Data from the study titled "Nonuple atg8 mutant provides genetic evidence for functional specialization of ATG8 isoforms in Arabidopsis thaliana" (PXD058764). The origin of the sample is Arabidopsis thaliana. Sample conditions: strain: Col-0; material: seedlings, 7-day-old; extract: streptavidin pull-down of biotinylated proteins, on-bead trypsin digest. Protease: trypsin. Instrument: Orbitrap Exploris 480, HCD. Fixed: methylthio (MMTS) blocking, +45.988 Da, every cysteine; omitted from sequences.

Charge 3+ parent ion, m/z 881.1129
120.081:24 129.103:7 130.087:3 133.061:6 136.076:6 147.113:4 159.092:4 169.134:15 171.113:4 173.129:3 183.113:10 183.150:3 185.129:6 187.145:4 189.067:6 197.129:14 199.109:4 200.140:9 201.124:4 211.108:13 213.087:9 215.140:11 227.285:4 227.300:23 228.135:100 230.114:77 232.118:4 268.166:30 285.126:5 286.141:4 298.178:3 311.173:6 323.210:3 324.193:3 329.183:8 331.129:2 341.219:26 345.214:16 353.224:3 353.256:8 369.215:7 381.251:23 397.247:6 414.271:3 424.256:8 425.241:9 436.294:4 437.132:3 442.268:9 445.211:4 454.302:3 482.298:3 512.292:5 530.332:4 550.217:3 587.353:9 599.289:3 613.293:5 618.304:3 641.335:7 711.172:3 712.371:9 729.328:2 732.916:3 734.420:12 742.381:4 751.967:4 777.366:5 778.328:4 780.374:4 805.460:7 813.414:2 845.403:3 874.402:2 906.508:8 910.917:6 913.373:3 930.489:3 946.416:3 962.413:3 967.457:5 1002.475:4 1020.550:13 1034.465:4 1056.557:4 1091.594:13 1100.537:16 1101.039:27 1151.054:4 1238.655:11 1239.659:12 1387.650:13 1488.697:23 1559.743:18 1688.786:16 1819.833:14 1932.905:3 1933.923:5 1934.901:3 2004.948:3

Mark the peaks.
147.113 [y1]; 345.214 [y3]; 530.332 [y5]; 587.353 [y6]; 734.420 [y7]; 805.460 [y8]; 906.508 [y9]; 1020.550 [y10]; 1091.594 [y11]; 1238.655 [y12]; 1387.650 [y13]; 1488.697 [y14]; 1559.743 [y15]; 780.374 [y15 2+]; 1688.786 [y16]; 1819.833 [y17]; 1932.905 [y18]; 1002.475 [y19 2+]; 1100.537 [y21 2+]; 1151.054 [y22 2+]; 228.135 [b2]; 341.219 [b3]; 442.268 [b4]; 129.103 [y1-H2O]; 130.087 [y1-NH3]; 211.108 [b2-NH3]; 323.210 [b3-H2O]; 324.193 [b3-NH3]; 424.256 [b4-H2O]; 425.241 [b4-NH3]; 200.140 [a2]; 414.271 [a4]; 169.134 [internal PV-CO]; 171.113 [internal VA]; 185.129 [internal AL]; 187.145 [internal LT-CO]; 197.129 [internal PV]; 199.109 [internal TP]; 215.140 [internal LT]; 268.166 [internal PVA]; 298.178 [internal TPV]; 311.173 [internal NLT-H2O]; 329.183 [internal NLT]; 369.215 [internal TPVA]; 381.251 [internal PVAL]; 445.211 [internal ALME]; 512.292 [internal PVALM]; 641.335 [internal PVALME]; 120.081 [Imm-F]; 1101.039 [y21 2+ isotope]; 1239.659 [y12 isotope]; 1933.923 [y18 isotope]

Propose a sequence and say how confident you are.
INLTPVALMEATCFANTAFGGKPTK
Reliability: 99%
Next best: none in contention

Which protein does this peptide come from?
Glutathione reductase, cytosolic (At3g24170, P48641), residues 343 to 367; number of other genes with the same peptide: 1.

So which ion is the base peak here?
mz=228.135; ion=b2; description=the first 2 residues (IN), charge 1+